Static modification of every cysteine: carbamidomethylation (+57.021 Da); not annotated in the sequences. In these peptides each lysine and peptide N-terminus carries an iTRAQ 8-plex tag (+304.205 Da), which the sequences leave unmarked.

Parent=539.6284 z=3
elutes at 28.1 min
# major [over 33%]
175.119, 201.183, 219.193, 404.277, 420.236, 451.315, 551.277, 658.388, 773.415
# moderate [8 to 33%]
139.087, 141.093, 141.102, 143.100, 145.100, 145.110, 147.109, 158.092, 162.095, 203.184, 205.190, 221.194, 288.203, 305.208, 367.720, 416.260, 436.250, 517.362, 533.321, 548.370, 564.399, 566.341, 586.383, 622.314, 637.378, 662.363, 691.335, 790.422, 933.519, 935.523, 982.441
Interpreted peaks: 451.315 is y1+ | 551.277 is b2+ | 305.208 is cleaved tag | 622.314 is b3+ | 564.399 is y2+ | 436.250 is b1+ | 982.441 is b7+ | 691.335 is b4-H2O+
Hits:
1. MDASTGDAIK (confidence 0.99)
Formula: C54[13C]14H117N17[15N]2O23S | Theoretical neutral mass: 1615.8701 Da | Precursor error: -4.1 ppm | Matched intensity: 27% | Backbone bonds with an ion: 6 of 9 | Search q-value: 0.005 | Protein match: Fermitin family homolog 2 (FERMT2, Q96AC1) | Taxon: Homo sapiens | Residues whose order the peaks leave open: S4-D7

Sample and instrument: The biological source of the sample is Homo sapiens. Conditions of this sample: material: uterosacral ligament connective tissue. Cleavage enzyme: trypsin. Instrument: Q Exactive.